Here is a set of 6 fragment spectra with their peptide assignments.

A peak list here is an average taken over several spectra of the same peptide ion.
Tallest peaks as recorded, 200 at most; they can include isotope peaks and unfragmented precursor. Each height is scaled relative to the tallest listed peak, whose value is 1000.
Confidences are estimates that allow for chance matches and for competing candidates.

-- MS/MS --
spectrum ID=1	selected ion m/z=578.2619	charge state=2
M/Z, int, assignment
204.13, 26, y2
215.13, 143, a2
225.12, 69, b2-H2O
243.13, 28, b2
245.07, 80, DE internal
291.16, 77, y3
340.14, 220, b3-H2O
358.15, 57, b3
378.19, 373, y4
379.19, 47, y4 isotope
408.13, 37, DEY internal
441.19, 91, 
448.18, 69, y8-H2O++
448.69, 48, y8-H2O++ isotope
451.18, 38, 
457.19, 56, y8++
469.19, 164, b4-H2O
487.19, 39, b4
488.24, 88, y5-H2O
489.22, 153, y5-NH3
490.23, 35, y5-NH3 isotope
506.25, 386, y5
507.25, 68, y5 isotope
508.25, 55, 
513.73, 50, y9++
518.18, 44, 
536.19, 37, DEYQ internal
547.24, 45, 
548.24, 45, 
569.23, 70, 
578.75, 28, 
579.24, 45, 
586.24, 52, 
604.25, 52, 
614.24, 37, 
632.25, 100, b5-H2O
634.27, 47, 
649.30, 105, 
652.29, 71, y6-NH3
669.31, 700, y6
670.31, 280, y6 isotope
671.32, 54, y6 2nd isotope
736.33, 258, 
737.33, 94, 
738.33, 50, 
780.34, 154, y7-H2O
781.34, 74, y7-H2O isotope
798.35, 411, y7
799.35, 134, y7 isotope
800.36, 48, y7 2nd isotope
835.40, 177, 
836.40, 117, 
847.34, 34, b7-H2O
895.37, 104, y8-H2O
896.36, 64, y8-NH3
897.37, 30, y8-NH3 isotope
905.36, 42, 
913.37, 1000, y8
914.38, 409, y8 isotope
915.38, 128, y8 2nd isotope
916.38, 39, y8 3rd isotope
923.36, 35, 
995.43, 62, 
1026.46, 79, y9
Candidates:
  ELDEYQSSGK (confidence 0.99)

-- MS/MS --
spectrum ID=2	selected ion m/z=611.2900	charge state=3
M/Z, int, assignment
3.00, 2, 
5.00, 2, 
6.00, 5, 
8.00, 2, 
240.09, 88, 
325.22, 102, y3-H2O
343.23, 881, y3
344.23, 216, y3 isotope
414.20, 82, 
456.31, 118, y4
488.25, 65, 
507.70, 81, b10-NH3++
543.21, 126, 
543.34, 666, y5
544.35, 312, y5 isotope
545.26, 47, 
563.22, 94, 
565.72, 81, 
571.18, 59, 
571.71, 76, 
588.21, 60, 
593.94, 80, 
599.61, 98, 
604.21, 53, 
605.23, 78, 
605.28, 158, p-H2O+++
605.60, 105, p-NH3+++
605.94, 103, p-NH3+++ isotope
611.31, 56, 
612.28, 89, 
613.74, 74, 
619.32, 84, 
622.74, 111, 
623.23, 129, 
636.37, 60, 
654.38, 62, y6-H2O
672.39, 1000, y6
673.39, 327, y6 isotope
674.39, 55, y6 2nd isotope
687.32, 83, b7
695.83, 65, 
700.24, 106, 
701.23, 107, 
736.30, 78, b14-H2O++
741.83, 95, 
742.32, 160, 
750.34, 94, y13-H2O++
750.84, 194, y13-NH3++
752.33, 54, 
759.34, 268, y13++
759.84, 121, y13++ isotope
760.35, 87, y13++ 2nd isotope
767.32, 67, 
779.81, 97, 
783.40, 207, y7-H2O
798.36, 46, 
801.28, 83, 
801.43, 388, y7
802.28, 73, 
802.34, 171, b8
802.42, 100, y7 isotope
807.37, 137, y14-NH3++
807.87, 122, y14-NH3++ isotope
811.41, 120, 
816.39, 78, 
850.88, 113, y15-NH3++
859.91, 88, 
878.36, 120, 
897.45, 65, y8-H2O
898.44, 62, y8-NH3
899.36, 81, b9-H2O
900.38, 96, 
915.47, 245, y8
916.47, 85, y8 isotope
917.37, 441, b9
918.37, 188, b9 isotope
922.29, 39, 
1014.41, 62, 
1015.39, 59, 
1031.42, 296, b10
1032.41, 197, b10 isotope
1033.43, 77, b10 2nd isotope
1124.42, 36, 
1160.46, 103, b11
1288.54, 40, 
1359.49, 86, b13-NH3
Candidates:
  GGSLEKDDDNEESIPVK (confidence 0.99)

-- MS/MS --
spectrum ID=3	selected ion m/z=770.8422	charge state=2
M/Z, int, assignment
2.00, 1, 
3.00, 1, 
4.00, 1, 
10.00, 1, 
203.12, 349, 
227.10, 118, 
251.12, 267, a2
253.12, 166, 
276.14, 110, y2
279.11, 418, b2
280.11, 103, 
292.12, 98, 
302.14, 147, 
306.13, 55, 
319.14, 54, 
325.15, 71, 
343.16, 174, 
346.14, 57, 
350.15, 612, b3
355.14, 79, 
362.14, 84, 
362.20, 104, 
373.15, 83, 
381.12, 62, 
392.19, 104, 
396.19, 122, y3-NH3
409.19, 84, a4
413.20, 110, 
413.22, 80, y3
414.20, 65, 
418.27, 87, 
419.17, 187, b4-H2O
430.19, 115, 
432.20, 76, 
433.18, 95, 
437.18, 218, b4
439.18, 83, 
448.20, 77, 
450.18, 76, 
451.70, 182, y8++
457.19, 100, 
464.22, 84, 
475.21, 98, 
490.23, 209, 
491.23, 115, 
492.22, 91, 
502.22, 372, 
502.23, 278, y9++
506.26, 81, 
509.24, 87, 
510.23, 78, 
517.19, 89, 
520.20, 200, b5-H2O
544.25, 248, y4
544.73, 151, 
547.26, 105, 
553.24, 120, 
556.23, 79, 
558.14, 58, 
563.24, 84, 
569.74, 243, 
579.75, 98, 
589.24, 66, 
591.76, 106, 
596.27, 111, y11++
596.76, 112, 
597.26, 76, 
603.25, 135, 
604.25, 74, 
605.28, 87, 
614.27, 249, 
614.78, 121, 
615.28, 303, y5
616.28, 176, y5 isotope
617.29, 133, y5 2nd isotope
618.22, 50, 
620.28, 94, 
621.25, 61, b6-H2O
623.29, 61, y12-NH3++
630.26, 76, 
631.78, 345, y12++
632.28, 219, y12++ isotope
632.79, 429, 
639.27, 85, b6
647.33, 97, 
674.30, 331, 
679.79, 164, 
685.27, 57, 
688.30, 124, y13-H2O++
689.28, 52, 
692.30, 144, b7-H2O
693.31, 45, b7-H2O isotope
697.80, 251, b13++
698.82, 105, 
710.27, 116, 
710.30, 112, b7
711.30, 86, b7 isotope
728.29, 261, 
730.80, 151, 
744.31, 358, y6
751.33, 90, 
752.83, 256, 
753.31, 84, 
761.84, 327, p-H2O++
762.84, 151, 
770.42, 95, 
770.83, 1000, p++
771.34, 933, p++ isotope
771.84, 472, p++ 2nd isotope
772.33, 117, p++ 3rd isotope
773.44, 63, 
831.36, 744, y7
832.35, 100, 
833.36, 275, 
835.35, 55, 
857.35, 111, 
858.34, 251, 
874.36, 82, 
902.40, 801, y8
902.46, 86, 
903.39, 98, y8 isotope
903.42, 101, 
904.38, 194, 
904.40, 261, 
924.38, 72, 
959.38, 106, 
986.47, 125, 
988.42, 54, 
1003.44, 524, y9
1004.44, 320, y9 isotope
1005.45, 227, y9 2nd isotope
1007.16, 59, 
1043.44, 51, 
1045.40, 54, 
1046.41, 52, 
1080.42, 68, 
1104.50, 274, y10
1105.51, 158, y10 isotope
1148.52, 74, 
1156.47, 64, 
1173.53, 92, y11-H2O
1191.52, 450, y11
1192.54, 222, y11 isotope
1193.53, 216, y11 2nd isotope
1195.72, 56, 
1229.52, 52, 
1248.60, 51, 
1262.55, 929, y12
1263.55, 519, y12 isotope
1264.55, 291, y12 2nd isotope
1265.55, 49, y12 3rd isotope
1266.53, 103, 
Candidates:
  FMASTTASEAMHEK (confidence 0.99)

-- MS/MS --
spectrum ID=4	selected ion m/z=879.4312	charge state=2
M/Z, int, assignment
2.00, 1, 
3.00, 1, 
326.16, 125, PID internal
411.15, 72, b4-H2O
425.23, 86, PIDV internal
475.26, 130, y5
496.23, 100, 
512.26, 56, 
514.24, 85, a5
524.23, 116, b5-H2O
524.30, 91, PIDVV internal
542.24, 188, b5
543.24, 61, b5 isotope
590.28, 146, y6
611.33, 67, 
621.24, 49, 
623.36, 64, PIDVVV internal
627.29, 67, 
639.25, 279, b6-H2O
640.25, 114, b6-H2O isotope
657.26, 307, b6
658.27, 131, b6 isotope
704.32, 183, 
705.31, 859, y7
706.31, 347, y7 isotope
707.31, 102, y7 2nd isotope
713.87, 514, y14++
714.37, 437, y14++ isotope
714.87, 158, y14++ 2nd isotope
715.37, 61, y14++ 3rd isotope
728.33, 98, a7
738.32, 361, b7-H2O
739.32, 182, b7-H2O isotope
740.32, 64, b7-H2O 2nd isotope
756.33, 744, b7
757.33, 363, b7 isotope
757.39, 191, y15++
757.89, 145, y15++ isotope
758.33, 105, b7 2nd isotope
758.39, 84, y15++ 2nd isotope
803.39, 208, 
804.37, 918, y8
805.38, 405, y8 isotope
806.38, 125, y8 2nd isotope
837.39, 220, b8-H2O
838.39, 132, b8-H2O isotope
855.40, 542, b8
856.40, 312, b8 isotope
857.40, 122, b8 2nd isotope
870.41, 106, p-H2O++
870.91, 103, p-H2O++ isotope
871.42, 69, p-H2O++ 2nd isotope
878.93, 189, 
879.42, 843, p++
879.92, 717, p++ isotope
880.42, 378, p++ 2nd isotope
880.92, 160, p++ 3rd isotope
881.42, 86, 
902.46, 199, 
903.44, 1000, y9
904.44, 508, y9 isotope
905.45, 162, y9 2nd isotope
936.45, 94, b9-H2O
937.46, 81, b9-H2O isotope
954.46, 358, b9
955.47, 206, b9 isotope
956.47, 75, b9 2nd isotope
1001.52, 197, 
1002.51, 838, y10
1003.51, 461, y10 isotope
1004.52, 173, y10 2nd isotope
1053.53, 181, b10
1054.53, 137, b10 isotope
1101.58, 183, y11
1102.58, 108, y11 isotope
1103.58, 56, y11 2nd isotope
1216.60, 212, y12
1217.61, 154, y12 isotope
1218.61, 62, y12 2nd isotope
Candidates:
  EDSPIDVVVVN[Deamidated]DSGGVR (confidence 0.99)

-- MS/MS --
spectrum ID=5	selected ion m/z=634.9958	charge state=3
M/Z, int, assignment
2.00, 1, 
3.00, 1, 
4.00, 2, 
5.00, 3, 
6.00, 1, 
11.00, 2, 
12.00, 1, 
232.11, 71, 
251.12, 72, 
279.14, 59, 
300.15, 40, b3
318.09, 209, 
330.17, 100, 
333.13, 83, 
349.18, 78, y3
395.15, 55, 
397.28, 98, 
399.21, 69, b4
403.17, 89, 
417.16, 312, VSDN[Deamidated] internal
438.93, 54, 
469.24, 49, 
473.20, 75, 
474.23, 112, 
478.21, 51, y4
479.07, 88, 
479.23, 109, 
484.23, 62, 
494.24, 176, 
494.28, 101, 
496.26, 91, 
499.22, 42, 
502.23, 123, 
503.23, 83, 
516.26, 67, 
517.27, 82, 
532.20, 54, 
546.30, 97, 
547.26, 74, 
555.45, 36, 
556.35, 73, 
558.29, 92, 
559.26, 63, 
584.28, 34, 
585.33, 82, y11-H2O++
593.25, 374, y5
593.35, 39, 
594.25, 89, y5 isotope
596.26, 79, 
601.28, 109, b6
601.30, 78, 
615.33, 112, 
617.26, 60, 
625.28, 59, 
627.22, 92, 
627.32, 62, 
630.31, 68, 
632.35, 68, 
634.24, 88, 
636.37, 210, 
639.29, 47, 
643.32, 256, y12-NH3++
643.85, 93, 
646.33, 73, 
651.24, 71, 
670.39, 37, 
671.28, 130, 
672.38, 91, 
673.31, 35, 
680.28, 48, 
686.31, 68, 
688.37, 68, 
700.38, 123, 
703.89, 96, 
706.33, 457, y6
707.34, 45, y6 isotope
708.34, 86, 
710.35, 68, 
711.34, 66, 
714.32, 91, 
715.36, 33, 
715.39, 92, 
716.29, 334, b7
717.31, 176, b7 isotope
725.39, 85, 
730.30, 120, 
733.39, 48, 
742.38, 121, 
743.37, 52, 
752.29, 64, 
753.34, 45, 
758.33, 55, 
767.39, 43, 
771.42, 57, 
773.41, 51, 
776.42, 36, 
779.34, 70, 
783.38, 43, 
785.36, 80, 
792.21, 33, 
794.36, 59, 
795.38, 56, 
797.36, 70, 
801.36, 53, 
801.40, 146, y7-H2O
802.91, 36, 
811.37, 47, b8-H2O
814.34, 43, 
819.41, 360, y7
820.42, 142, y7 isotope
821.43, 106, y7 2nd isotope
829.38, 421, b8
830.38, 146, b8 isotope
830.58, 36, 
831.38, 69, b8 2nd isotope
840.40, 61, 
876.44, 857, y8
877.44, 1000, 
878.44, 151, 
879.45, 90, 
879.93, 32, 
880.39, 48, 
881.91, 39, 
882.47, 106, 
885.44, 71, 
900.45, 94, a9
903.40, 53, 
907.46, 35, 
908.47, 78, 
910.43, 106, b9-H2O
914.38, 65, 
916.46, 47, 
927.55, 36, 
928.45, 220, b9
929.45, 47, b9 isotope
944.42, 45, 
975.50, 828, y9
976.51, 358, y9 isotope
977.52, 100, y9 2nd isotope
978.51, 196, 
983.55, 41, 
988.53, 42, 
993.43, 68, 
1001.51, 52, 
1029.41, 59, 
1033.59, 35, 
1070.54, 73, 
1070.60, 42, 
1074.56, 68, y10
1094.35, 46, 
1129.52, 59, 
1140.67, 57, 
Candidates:
  GELVSDN[Deamidated]LVVGIIDEAMK (confidence 0.99)

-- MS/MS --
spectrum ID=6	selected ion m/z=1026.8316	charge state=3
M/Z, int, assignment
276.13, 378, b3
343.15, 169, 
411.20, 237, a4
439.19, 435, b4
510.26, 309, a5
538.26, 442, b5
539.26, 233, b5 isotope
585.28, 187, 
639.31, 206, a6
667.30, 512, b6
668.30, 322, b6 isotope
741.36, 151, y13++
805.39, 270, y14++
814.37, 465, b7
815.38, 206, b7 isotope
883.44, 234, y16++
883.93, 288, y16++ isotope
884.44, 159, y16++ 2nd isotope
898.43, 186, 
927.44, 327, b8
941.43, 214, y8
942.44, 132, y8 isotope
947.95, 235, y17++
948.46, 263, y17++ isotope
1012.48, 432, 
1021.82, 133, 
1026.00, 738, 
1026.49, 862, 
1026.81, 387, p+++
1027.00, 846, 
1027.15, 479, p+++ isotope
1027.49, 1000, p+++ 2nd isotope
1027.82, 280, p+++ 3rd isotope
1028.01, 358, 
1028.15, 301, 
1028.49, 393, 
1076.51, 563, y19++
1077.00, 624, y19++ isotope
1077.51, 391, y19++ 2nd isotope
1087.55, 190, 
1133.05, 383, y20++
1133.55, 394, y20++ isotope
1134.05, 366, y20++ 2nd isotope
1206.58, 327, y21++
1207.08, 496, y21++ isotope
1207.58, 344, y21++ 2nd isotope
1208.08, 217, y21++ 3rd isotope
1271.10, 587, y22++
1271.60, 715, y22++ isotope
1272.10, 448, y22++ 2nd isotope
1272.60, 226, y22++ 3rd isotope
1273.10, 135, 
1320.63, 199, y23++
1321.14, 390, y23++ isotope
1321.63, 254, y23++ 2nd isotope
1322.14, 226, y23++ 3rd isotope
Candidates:
  GFAYVEFLEQEGVQEALNLNESELHGR (confidence 0.90)

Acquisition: Sample origin: Zea mays. How were the ions fragmented? By CID.